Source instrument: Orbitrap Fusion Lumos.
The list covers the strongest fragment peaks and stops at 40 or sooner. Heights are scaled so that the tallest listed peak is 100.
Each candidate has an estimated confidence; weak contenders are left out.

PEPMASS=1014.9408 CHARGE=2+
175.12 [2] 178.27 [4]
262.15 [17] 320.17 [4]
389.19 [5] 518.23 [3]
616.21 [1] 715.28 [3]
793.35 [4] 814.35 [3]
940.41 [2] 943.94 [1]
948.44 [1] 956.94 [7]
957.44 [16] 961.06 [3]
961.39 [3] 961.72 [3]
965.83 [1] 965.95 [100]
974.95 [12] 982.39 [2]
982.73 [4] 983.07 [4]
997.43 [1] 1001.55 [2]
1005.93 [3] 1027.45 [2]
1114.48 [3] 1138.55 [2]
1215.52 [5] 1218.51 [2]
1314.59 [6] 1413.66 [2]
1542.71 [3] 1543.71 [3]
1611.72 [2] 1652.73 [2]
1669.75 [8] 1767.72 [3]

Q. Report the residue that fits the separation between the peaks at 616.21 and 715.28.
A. The distance between the peaks is 99.07, which fits the residue mass of valine (V), 99.07.

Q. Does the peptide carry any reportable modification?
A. Yes, it bears phosphorylation on S3.

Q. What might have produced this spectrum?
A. RYS[Phospho]EVVTSSFPSMTDSR - almost certain

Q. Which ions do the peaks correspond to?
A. 175.12 y1 | 262.15 y2 | 320.17 b2 | 389.19 b3-H3PO4 | 518.23 b4-H3PO4 | 616.21 b4 | 715.28 b5 | 793.35 y7 | 814.35 b6 | 940.41 y8 | 965.95 prec-H3PO4^2 | 1005.93 prec-H2O^2 | 1027.45 y9 | 1114.48 y10 | 1138.55 b10-H3PO4 | 1215.52 y11 | 1218.51 b10-H2O | 1314.59 y12 | 1413.66 y13 | 1542.71 y14 | 1543.71 y14 13C | 1611.72 y15-H3PO4 | 1669.75 b15-H3PO4 | 1767.72 b15

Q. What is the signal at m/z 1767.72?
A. The peak at m/z 1767.72 comes from b15, that is, the first 15 residues (RYSEVVTSSFPSMTD), charge 1+.

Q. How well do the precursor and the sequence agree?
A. From the calculated m/z, 1014.9403, an error of +0.5 ppm follows.